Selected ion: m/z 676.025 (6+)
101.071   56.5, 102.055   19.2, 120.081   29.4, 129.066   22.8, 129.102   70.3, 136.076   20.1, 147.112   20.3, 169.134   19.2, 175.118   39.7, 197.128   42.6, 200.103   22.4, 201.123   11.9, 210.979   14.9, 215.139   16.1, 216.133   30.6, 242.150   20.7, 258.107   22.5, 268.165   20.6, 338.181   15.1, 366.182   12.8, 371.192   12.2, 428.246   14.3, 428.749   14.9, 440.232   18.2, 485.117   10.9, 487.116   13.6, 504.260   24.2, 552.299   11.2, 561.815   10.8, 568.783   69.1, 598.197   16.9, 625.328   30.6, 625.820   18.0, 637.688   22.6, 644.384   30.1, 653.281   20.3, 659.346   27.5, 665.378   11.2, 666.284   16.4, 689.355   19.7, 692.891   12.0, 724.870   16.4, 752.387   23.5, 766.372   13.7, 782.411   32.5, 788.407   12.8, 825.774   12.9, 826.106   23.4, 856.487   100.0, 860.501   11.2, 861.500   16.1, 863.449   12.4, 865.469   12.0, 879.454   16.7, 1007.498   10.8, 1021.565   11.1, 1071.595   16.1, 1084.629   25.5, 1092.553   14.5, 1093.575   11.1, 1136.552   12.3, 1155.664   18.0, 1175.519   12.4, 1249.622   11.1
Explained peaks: none made
Assignment: no reliable match

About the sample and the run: Organism: Mus musculus. Conditions of this sample: material: primary hepatocytes; genotype: overexpression of human CHCHD2 (adenovirus); extract: co-immunoprecipitation eluate. Peptides were generated by digestion with trypsin. Source instrument: Q Exactive HF.